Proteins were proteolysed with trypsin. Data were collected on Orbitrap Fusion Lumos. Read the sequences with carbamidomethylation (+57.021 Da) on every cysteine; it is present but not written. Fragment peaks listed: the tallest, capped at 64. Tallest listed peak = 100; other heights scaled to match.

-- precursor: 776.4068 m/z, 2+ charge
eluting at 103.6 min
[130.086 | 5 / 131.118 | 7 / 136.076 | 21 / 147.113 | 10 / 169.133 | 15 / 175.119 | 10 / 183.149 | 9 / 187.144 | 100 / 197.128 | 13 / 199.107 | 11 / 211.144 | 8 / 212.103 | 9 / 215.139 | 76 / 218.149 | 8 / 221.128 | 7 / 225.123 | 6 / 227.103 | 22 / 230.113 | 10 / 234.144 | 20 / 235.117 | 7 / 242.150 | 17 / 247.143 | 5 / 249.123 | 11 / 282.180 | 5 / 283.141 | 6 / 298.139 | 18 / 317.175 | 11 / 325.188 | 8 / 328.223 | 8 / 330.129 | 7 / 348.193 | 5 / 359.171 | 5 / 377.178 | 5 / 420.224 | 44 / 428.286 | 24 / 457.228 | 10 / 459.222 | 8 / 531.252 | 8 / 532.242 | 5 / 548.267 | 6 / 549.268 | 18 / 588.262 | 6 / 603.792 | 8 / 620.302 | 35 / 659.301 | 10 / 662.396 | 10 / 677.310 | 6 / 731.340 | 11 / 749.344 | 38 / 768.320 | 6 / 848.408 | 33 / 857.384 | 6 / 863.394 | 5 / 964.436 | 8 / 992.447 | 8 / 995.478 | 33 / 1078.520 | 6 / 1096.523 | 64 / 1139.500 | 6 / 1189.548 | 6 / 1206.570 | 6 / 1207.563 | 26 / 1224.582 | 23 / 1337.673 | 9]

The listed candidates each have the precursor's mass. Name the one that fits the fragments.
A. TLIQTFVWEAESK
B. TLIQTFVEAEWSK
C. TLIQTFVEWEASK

The answer is B. Matched b and y ions by option: 10 for A, 13 for B and 11 for C.

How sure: almost certain, 99%
Peaks accounted for: 187.144 is a2+; 215.139 is b2+; 1096.523 is y9+; 420.224 is y3+; 749.344 is y6+; 620.302 is y5+; 848.408 is y7+; 995.478 is y8+; 1207.563 is y10-NH3+; 1224.582 is y10+; 234.144 is y2+; 549.268 is y4+; 242.150 is int IQ; 197.128 is b2-H2O+; 249.123 is int TF; 731.340 is y6-H2O+; 147.113 is y1+; 230.113 is int QT; 212.103 is int QT-H2O; 1337.673 is y11+; 603.792 is y10-H2O++; 531.252 is y4-H2O+; 328.223 is b3+; 330.129 is int EAE; 221.128 is int TF-CO; 1078.520 is y9-H2O+; 1206.570 is y10-H2O+; 348.193 is int TFV; 130.086 is y1-NH3+; 359.171 is int QTF-H2O; 247.143 is int FV; 532.242 is y4-NH3+; 377.178 is int QTF